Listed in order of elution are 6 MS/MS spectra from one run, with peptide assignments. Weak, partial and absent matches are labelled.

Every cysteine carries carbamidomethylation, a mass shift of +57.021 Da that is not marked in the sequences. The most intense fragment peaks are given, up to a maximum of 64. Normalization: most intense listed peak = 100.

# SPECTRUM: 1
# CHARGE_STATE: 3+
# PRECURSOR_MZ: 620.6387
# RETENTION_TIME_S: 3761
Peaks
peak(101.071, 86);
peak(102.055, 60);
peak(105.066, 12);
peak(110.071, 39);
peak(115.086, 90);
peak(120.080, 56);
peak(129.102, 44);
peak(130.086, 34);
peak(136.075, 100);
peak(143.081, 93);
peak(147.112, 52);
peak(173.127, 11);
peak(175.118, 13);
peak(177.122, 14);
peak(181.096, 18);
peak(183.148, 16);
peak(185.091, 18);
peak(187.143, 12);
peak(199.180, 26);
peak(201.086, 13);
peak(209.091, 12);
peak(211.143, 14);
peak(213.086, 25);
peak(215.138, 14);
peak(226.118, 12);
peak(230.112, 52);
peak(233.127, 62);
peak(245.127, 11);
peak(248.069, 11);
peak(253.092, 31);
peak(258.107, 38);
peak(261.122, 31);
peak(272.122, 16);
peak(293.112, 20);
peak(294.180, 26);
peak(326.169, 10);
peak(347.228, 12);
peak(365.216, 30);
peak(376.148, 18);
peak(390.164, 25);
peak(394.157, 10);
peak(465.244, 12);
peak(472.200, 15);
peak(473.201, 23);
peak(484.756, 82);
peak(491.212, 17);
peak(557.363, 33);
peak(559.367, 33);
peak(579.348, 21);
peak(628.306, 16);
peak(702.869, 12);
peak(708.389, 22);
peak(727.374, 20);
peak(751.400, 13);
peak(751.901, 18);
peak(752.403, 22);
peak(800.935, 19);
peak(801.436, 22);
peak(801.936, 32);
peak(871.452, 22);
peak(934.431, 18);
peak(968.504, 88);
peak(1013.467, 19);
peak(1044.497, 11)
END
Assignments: 101.071 Imm-Q | 102.055 Imm-E | 110.071 Imm-H | 129.102 y1-18 | 130.086 y1-17 | 136.075 Imm-Y | 147.112 y1 | 233.127 b4^2+ | 347.228 y3 | 465.244 b4 | 628.306 b5 | 727.374 b6 | 934.431 y8
Peptide: VLHDYVAQDDDELSLK
Certainty: 90%
Explained intensity: 29% | Bonds covered: 6 of 15 | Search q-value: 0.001 | Protein: Protein kinase C and casein kinase substrate in neurons protein 2, putative (Bma-sdpn-1, A0A4E9ETH2)

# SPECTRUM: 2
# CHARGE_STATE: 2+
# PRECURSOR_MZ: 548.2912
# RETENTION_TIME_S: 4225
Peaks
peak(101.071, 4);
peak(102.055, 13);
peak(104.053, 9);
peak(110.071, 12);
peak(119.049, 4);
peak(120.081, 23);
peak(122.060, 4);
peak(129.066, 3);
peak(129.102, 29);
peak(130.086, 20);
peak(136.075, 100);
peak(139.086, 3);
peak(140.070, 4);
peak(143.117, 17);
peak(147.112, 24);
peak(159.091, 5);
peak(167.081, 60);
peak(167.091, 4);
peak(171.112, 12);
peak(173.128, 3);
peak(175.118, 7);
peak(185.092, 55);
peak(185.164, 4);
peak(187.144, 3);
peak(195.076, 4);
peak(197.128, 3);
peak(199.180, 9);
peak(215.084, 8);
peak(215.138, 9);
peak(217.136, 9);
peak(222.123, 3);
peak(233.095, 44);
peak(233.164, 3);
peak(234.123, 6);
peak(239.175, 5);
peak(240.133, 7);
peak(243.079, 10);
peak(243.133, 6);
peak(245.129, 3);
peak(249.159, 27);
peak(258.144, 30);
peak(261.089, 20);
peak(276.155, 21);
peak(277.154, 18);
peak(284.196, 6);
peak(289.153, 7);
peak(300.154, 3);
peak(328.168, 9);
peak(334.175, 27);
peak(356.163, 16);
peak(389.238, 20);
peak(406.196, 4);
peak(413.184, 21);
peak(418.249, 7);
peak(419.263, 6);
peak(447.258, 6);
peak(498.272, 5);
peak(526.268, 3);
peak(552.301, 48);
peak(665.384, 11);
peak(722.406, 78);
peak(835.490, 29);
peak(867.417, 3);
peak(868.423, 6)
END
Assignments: 102.055 a1 | 104.053 Imm-M | 129.102 y1-18 | 130.086 y1-17 | 136.075 Imm-Y | 143.117 internal-IG-28 | 147.112 y1 | 171.112 internal-IG | 215.138 internal-LE-28 | 217.136 internal-MI-28 | 233.095 a2 | 243.079 b2-18 | 243.133 internal-LE | 245.129 internal-MI | 249.159 internal-IY-28 | 258.144 y2-18 | 261.089 b2 | 276.155 y2 | 277.154 internal-IY | 284.196 internal-IGI | 334.175 internal-GIY | 356.163 b3-18 | 389.238 y3 | 406.196 internal-YLE | 413.184 b4-18 | 418.249 y7^2+ | 447.258 internal-IGIY | 526.268 b5-18 | 552.301 y4 | 665.384 y5 | 722.406 y6 | 835.490 y7
Peptide: EMIGIYLEK
Certainty: 99%
Explained intensity: 71% | Bonds covered: 7 of 8 | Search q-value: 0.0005 | Protein: Innexin (Bma-inx-12, A0A4E9FVW7)

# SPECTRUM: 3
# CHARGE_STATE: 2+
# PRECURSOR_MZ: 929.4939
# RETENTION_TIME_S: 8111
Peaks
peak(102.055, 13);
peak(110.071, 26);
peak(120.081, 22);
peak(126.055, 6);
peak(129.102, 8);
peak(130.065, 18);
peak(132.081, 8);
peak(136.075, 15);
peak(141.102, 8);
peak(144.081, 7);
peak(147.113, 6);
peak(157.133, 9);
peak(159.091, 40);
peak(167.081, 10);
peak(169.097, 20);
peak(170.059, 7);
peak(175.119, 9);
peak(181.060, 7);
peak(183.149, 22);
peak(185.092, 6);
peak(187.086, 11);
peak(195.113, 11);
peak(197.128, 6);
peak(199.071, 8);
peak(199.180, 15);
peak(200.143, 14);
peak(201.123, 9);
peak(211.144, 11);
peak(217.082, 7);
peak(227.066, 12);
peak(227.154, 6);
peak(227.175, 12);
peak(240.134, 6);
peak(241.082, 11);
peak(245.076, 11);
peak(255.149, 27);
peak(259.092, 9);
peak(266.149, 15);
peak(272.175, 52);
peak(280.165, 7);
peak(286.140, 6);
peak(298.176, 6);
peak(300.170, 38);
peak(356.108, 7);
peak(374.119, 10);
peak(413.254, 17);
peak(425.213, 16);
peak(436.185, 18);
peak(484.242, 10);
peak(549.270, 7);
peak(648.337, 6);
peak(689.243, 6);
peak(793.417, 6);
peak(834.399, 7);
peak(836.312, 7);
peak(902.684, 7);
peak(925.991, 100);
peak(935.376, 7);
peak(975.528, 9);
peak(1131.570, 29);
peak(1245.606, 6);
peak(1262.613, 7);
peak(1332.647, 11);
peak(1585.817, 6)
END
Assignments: 102.055 Imm-E | 129.102 y1-18 | 147.113 y1 | 159.091 Imm-W | 272.175 a2 | 280.165 internal-PSL-18 | 286.140 internal-ADV | 298.176 internal-PSL | 300.170 b2 | 413.254 b3 | 436.185 y3 | 484.242 internal-PSLAD | 549.270 y4 | 648.337 y5 | 834.399 y7 | 1131.570 y10 | 1245.606 y11 | 1332.647 y12
Peptide: WLLLSNPSLADVICEK
Certainty: 99%
Explained intensity: 33% | Bonds covered: 10 of 15 | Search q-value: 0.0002 | Protein: Alpha-1,4 glucan phosphorylase (bma-pygl-1, A0A0K0JKZ9)
Likely also present: EDEEWFVPPAPILSGAHVTGIDSYR [z=3] - 175.119 y1 | 245.076 b2 | 374.119 b3 | 425.213 y3 | 689.243 b5 | 836.312 b6 | 935.376 b7 | 1262.613 y12

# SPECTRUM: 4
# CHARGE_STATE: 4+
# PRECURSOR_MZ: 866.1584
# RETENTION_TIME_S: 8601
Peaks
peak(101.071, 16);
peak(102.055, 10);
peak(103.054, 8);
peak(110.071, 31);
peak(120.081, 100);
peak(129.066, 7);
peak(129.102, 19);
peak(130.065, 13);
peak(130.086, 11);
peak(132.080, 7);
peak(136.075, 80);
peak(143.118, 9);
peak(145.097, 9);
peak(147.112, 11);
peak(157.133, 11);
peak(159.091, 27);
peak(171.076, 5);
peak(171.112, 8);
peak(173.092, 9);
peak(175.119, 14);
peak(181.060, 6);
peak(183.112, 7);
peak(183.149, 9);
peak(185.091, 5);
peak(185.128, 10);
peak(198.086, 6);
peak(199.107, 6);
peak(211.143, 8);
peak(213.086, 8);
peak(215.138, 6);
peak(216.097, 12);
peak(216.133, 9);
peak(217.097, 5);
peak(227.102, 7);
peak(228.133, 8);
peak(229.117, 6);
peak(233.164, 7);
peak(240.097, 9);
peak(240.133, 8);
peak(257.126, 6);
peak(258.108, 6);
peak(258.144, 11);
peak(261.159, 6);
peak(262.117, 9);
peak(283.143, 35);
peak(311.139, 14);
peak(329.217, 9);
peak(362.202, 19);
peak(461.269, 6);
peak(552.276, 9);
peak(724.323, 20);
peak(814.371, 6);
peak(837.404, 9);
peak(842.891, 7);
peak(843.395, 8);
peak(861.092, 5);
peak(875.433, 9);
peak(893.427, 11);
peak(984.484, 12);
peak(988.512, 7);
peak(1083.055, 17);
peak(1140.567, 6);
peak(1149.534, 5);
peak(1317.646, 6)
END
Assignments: 101.071 Imm-Q | 102.055 Imm-E | 110.071 Imm-H | 120.081 Imm-F | 129.102 y1-18 | 130.086 y1-17 | 136.075 Imm-Y | 143.118 internal-VA-28 | 147.112 y1 | 159.091 Imm-W | 171.112 internal-VA | 173.092 y3-17^2+ | 198.086 internal-QS-18 | 215.138 internal-TL | 216.097 internal-QS | 228.133 internal-QV | 240.097 internal-EQ-18 | 258.108 internal-EQ | 258.144 y2-17 | 283.143 a2 | 311.139 b2 | 362.202 y3 | 461.269 y4 | 875.433 y7 | 988.512 y8
Peptide: FYYGETLHSFSNEQSQQVAQEINNWVSQK
Certainty: 60%

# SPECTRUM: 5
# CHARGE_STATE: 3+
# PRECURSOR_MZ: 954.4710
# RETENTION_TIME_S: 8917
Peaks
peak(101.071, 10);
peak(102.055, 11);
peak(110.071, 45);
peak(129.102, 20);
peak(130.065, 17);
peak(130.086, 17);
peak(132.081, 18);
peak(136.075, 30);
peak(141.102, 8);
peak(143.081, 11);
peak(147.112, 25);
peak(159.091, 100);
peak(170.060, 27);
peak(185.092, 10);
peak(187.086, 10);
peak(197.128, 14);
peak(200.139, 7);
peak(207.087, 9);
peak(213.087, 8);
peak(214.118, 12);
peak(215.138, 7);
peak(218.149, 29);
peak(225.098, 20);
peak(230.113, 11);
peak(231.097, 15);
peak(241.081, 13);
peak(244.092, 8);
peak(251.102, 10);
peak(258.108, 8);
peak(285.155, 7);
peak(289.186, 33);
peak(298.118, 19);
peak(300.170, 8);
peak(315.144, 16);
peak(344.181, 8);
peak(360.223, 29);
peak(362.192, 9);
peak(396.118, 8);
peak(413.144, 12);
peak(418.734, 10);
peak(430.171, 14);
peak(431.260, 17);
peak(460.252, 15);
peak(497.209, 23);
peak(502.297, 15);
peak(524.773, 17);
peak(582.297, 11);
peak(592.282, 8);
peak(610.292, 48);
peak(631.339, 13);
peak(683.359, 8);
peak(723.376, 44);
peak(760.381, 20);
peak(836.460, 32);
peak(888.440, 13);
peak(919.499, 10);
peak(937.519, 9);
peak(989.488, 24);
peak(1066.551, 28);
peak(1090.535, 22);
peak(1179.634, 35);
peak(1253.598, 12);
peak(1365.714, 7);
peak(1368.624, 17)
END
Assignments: 101.071 Imm-Q | 102.055 Imm-E | 110.071 Imm-H | 129.102 y1-18 | 130.086 y1-17 | 136.075 Imm-Y | 143.081 internal-AA | 147.112 y1 | 159.091 Imm-W | 197.128 internal-LT-18 | 200.139 y2-18 | 207.087 b2-18 | 213.087 internal-TE-18 | 214.118 internal-AAA | 215.138 internal-LT | 218.149 y2 | 225.098 b2 | 230.113 internal-TQ | 231.097 internal-TE | 244.092 internal-QD | 258.108 internal-QE | 285.155 internal-GNL | 289.186 y3 | 300.170 internal-IW | 315.144 internal-WQ | 344.181 internal-LTE | 360.223 y4 | 362.192 b7^2+ | 418.734 b8^2+ | 430.171 internal-WQD | 431.260 y5 | 460.252 b9-18^2+ | 497.209 b5 | 502.297 y6 | 524.773 b10-18^2+ | 582.297 a6 | 592.282 b6-18 | 610.292 b6 | 631.339 y7 | 683.359 b12^2+ | 723.376 b7 | 760.381 y8 | 836.460 b8 | 888.440 y9 | 919.499 b9-18 | 989.488 y10 | 1066.551 b10 | 1090.535 y11 | 1179.634 b11 | 1253.598 y12 | 1365.714 b12 | 1368.624 y13
Peptide: HSTGNLLLTEIWQDYTTQEEAAAAAK
Certainty: 99%
Explained intensity: 86% | Bonds covered: 21 of 25 | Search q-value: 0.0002

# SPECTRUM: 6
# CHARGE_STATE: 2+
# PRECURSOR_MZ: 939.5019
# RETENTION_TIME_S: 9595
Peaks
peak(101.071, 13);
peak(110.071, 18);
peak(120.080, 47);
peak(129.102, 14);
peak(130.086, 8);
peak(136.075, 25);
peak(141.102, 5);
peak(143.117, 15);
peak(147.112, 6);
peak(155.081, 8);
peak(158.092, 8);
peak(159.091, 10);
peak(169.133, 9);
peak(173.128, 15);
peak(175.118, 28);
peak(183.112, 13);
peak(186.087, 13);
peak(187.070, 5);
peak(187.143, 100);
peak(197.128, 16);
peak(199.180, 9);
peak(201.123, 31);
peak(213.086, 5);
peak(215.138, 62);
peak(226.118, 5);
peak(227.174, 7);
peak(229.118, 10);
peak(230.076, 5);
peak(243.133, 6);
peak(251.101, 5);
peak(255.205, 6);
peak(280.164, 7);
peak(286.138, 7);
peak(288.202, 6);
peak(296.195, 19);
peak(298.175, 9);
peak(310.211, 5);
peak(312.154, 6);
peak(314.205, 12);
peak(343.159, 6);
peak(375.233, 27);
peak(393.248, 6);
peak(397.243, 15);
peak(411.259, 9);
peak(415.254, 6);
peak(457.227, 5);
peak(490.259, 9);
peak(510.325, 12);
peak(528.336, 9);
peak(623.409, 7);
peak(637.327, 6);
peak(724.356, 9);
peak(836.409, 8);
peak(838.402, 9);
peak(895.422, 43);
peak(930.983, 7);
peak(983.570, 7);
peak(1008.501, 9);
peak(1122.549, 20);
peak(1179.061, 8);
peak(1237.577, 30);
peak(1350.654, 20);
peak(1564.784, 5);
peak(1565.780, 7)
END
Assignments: 120.080 Imm-F | 158.092 y1-17 | 173.128 internal-VT-28 | 175.118 y1 | 183.112 internal-VT-18 | 187.143 a2 | 197.128 b2-18 | 199.180 internal-LL-28 | 201.123 internal-VT | 215.138 b2 | 227.174 internal-LL | 229.118 internal-LD | 230.076 internal-DN | 288.202 y2 | 296.195 b3-18 | 314.205 b3 | 343.159 internal-LDN | 375.233 y3 | 397.243 b4-18 | 415.254 b4 | 490.259 y4 | 510.325 b5-18 | 528.336 b5 | 623.409 b6-18 | 637.327 y5 | 724.356 y6 | 838.402 y7 | 895.422 y8 | 930.983 precursor-17^2+ | 983.570 b9 | 1008.501 y9 | 1122.549 y10 | 1237.577 y11 | 1350.654 y12 | 1564.784 y14 | 1565.780 y14 isotope
Peptide: TLVTLLDNLGNSFDSLR
Certainty: 99%
Explained intensity: 72% | Bonds covered: 15 of 16 | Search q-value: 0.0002 | Protein: BMA-AMPH-1 (bma-amph-1, A0A0K0JF81)

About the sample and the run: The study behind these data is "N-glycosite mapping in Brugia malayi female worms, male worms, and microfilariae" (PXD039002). The sample was obtained from Brugia malayi. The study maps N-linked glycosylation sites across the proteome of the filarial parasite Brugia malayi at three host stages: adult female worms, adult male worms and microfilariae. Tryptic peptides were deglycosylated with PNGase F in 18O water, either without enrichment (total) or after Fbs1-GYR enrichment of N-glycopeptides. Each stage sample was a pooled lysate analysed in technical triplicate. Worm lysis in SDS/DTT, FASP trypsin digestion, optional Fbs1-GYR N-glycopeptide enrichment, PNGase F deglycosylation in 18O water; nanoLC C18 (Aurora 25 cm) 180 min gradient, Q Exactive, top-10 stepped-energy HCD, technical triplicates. Conditions of this sample: material: microfilariae; time: microfilariae; treatment: PNGase F deglycosylation in 18O water; extract: total tryptic peptides (no enrichment). Digestion: trypsin. Fragmentation: HCD; instrument: Q Exactive.